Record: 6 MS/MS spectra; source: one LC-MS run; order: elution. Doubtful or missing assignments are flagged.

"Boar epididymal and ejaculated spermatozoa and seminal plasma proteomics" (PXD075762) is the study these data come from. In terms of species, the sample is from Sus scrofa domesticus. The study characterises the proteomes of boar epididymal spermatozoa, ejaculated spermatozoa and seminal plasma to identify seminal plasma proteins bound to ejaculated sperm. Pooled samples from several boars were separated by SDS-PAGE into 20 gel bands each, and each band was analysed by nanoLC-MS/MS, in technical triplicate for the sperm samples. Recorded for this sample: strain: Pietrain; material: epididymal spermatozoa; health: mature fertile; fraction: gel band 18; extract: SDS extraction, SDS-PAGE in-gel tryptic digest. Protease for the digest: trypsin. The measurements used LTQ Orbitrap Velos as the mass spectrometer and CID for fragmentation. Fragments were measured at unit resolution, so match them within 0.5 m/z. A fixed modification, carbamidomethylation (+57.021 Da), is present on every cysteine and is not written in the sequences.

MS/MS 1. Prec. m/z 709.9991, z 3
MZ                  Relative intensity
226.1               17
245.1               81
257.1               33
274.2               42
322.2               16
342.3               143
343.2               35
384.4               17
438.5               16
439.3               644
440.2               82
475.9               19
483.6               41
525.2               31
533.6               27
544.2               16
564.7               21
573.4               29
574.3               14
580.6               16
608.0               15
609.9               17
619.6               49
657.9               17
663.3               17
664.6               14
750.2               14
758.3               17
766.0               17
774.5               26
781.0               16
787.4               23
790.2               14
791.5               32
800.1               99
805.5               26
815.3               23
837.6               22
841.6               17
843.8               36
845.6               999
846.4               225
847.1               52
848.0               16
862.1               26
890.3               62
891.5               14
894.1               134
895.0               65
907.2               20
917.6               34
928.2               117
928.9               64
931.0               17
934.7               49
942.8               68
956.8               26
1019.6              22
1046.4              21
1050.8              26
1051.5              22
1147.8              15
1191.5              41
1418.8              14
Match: LCPKPCPPKCPPPCPPPE
Match probability: 0.90
Fragment assignments:
- y2, 245.1
- b2, 274.2
- y3, 342.3
- y4, 439.3
- y4 isotope, 440.2
- y14++, 815.3
- b14++, 845.6
- y8, 890.3
- y8 isotope, 891.5
- b15++, 894.1
- y16++, 928.2
- b16++, 942.8

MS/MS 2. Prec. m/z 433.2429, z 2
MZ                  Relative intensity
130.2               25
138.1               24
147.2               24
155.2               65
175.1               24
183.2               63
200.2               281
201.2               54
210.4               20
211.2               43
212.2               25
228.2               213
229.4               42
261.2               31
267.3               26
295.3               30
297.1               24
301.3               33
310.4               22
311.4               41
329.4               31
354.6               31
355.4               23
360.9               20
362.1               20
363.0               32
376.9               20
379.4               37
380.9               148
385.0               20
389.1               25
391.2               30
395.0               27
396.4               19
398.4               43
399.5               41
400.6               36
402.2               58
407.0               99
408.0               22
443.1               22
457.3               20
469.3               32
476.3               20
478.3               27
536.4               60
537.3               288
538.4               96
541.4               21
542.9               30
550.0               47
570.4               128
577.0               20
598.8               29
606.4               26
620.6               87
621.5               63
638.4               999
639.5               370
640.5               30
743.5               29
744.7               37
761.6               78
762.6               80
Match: NLTINYK
Match probability: 0.45
Also possible: another sequence or form, probability 0.55
Fragment assignments:
- y1, 147.2
- a2, 200.2
- b2-NH3, 211.2
- b2, 228.2
- y4, 537.3
- y5, 638.4
- y5 isotope, 639.5

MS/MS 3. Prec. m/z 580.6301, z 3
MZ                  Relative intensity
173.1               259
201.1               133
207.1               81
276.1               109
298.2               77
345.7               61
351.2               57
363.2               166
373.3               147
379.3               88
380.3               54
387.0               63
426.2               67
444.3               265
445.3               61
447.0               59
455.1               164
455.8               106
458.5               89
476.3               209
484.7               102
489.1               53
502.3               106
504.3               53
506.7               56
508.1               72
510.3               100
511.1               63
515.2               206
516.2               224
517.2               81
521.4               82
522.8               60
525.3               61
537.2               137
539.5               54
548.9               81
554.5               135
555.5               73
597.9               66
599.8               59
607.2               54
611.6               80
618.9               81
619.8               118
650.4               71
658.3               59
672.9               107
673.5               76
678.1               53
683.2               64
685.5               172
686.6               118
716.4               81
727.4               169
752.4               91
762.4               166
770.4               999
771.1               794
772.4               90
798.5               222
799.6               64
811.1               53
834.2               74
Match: SLSSEPHMVVTAQPTR
Match probability: 0.95
Fragment assignments:
- a2, 173.1
- b2, 201.1
- y2, 276.1
- y3, 373.3
- b9++, 484.7
- b5, 504.3
- y11++, 618.9
- y6, 673.5
- y14++, 770.4
- y7, 772.4

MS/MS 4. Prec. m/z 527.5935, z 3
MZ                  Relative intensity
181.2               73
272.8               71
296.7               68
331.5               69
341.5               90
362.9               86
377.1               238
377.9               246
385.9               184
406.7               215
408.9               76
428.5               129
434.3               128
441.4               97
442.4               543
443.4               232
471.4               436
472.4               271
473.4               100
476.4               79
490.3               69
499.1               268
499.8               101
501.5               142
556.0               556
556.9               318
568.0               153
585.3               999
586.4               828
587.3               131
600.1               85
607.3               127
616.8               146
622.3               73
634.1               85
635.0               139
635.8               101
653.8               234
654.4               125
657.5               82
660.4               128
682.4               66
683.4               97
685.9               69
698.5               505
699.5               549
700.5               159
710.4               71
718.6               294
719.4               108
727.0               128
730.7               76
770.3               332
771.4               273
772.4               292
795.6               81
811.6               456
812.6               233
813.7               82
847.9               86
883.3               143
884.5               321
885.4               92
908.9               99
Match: not identified

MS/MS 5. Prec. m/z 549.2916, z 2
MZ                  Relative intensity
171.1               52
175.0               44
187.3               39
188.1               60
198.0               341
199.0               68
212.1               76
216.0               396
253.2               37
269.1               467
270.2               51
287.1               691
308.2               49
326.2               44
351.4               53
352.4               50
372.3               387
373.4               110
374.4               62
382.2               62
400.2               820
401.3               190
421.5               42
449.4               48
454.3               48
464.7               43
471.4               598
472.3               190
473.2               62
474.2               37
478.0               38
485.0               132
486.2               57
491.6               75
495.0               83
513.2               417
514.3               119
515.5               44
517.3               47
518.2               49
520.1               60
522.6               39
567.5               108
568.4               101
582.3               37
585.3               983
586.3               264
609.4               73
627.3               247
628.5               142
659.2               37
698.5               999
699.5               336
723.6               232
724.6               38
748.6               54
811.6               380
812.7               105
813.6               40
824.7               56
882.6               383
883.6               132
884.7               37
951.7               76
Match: AGSASPARPQR
Match probability: 0.55
Also possible: another sequence or form, probability 0.45
Fragment assignments:
- y1, 175.0
- a3, 188.1
- b3, 216.0
- b4-H2O, 269.1
- b4, 287.1
- y3-H2O, 382.2
- y3, 400.2
- y3 isotope, 401.3
- b6, 471.4
- b6 isotope, 472.3
- y5, 627.3
- b8, 698.5
- b8 isotope, 699.5
- y7, 811.6
- y7 isotope, 812.7
- y8, 882.6
- y8 isotope, 883.6
- y9-H2O, 951.7

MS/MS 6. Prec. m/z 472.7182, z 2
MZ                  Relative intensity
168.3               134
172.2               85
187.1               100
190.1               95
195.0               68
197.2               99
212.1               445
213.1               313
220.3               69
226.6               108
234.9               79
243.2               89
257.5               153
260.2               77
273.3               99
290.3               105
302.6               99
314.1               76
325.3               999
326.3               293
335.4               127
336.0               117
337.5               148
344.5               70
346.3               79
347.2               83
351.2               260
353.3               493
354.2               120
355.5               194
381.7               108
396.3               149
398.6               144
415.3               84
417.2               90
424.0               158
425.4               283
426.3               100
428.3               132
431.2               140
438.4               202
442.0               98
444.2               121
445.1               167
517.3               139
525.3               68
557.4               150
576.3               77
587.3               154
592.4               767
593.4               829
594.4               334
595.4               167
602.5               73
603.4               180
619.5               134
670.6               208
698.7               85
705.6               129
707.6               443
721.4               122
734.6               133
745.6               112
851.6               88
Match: unassigned